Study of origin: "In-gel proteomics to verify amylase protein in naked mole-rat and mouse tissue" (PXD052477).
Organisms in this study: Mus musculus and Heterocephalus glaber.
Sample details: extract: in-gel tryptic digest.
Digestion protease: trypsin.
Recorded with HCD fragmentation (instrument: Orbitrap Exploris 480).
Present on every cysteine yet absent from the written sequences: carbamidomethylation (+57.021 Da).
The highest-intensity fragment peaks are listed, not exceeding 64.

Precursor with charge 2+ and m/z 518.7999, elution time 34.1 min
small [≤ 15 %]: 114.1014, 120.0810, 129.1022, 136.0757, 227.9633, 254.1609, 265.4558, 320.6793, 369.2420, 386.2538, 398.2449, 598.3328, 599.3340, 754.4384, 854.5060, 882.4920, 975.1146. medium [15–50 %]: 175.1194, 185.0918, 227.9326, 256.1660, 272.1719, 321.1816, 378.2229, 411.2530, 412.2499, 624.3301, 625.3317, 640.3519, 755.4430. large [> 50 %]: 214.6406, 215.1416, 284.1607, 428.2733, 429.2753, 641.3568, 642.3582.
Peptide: (+42.01)-AAVIPDPRR
Posterior probability: 95%
Modified residues: acetylation on the N-terminus | Chemical formula: C45H77N15O13 | Intensity explained: 35% | Cleavages seen: 5 of 8 | Taxon: Heterocephalus glaber
Ions assigned: 284.16: b3 | 428.27: y3 | 256.17: a3 | 175.12: y1 | 185.09: b2 | 640.35: y5 | 320.68: y5++